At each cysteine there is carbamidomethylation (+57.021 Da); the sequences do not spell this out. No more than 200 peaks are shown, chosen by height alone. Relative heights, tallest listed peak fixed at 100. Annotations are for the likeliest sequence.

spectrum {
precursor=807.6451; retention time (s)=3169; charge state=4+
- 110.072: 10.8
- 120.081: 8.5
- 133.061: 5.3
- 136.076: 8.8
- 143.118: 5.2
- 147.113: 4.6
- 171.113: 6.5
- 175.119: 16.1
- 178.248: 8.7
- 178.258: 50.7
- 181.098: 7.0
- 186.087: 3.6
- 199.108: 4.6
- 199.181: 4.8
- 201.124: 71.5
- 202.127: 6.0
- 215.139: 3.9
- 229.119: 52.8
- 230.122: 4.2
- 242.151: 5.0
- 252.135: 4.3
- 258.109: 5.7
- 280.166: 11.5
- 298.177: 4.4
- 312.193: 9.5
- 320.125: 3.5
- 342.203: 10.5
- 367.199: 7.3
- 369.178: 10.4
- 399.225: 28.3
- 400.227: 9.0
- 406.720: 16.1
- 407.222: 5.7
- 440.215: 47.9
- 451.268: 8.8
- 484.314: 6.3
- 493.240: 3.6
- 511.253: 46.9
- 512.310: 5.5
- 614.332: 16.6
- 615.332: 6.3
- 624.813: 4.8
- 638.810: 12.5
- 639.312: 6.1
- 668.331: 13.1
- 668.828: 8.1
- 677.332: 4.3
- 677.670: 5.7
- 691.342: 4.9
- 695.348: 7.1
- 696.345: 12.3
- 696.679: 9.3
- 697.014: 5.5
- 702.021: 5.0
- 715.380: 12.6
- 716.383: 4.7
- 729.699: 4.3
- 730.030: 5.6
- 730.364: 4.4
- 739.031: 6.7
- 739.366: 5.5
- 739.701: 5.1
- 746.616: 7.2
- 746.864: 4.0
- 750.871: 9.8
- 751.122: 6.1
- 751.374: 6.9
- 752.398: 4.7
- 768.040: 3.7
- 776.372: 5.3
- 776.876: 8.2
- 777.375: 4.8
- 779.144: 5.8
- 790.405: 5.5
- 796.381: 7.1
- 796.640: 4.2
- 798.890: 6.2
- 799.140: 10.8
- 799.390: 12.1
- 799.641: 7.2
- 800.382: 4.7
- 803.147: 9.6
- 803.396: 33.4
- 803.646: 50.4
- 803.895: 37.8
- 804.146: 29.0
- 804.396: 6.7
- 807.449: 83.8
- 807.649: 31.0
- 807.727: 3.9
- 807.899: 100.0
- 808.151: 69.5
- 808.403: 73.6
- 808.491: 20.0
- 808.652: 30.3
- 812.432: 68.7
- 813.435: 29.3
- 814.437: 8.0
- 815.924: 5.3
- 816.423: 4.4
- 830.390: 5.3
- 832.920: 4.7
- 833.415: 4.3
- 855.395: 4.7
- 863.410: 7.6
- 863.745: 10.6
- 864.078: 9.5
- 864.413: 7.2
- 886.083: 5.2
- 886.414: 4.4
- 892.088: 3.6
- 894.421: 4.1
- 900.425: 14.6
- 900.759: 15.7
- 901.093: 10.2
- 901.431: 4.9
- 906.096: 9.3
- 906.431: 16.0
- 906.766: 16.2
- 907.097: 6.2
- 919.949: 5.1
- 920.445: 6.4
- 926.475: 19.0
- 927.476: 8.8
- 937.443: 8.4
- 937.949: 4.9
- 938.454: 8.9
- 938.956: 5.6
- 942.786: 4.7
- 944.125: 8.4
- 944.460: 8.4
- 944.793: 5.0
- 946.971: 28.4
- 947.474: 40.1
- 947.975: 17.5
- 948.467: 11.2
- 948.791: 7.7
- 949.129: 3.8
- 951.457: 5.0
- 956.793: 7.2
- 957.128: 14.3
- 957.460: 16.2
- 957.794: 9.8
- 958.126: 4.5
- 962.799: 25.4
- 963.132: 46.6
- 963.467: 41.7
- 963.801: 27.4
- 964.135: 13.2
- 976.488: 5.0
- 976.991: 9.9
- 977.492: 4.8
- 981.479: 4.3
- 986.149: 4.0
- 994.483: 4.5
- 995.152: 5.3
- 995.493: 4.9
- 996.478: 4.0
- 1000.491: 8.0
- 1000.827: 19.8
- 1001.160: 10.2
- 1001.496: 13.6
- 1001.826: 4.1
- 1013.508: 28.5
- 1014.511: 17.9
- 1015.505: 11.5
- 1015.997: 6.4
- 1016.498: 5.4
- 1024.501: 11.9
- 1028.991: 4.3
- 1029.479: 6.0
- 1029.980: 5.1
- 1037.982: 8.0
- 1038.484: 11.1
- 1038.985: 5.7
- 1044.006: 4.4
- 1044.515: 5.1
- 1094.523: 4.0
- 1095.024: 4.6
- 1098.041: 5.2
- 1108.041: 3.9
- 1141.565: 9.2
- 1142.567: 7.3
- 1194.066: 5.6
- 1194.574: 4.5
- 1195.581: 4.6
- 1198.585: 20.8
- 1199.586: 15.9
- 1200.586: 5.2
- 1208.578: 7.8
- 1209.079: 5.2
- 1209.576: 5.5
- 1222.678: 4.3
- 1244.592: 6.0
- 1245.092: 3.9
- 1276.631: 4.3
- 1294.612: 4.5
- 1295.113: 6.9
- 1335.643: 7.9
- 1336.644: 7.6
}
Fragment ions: 175.119 y1 +R, 451.268 y3 +YI, 614.332 y4 +Y, 715.380 y5 +T, 812.432 y6 +P, 406.720 y6^2+, 926.475 y7 +N, 1013.508 y8 +S, 1141.565 y9 +Q, 1198.585 y10 +G, 1335.643 y11 +H, 668.331 y11^2+, 863.410 y14^2+ +QFD, 919.949 y15^2+ +L, 976.488 y16^2+ +L, 1294.612 y22^2+, 906.096 y23^3+ +Q, 962.799 y25^3+ +GI, 1000.491 y26^3+ +L, 229.119 b2 +DL, 342.203 b3 +L, 399.225 b4 +G, 512.310 b5 +I, 1044.006 b19^2+, 1108.041 b20^2+ +Q, 1208.578 b22^2+ +SN, 996.478 y8-17, 201.124 a2, 484.314 a5, 803.147 parent-18^4+, 803.396 parent-17^4+, 807.649 parent^4+, 143.118 internal LG-28, 171.113 internal LG, 181.098 internal PT-18, 186.087 internal GQ, 199.108 internal PT, 242.151 internal IQ, 110.072 imm H, 120.081 imm F, 136.076 imm Y, 202.127 a2 isotope, 230.122 b2 isotope, 400.227 b4 isotope, 407.222 y6^2+ isotope, 615.332 y4 isotope, 668.828 y11^2+ isotope, 716.383 y5 isotope, 803.646 parent-17^4+ isotope, 803.895 parent-17^4+ 2nd isotope, 804.146 parent-17^4+ 3rd isotope, 807.899 parent^4+ isotope, 808.151 parent^4+ 2nd isotope, 808.403 parent^4+ 3rd isotope, 813.435 y6 isotope, 814.437 y6 2nd isotope, 906.431 y23^3+ isotope, 906.766 y23^3+ 2nd isotope, 907.097 y23^3+ 3rd isotope, 920.445 y15^2+ isotope, 927.476 y7 isotope, 963.132 y25^3+ isotope, 963.467 y25^3+ 2nd isotope, 963.801 y25^3+ 3rd isotope, 976.991 y16^2+ isotope, 977.492 y16^2+ 2nd isotope, 1000.827 y26^3+ isotope, 1001.160 y26^3+ 2nd isotope, 1001.496 y26^3+ 3rd isotope, 1014.511 y8 isotope, 1044.515 b19^2+ isotope, 1142.567 y9 isotope, 1199.586 y10 isotope, 1200.586 y10 2nd isotope, 1209.079 b22^2+ isotope, 1209.576 b22^2+ 2nd isotope, 1295.113 y22^2+ isotope, 1336.644 y11 isotope
Proposed peptide: DLLGIQTTGPLELLQFDHGQSNPTYYIR, carrying a calcium ion in place of two protons (+37.947 Da) at an undetermined site
P(correct): 90%
Lower-ranked matches: none close
Protein: Acyl-CoA dehydrogenase family member 10 (ACAD10, Q6JQN1) | Position in protein: 276-303 | Organism: Homo sapiens

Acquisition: The sample was taken from Homo sapiens. Recorded for this sample: material: cell lysate affinity pull-down; extract: anti-HA pull-down. Cleaved with trypsin. MS2 spectra: HCD, acquired on Orbitrap Fusion Lumos.